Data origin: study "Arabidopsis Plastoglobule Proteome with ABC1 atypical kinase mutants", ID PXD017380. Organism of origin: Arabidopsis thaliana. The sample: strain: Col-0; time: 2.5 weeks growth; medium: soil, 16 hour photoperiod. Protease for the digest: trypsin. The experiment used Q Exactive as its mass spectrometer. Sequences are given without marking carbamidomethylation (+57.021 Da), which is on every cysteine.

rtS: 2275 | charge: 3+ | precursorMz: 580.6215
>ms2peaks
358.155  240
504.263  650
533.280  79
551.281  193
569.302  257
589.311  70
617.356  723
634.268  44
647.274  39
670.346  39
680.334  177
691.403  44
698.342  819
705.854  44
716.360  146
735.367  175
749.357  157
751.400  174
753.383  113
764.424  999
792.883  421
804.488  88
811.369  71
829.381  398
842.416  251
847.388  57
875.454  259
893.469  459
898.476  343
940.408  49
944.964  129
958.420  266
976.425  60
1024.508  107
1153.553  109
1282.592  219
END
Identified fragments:
* 504.263 = y4
* 617.356 = y5
* 764.424 = y6
* 893.469 = y7
* 1024.508 = y8
* 1153.553 = y9
* 1282.592 = y10
* 705.854 = y11^2
* 749.357 = y12^2
* 716.360 = b6
* 847.388 = b7
* 976.425 = b8
* 875.454 = y7-H2O
* 569.302 = b5-H2O
* 698.342 = b6-H2O
* 829.381 = b7-H2O
* 958.420 = b8-H2O
Best match: ELSKEEMEFLDEIK, 99%
Mods: none
Theoretical neutral mass: 1738.8335 Da
Matched intensity: 68%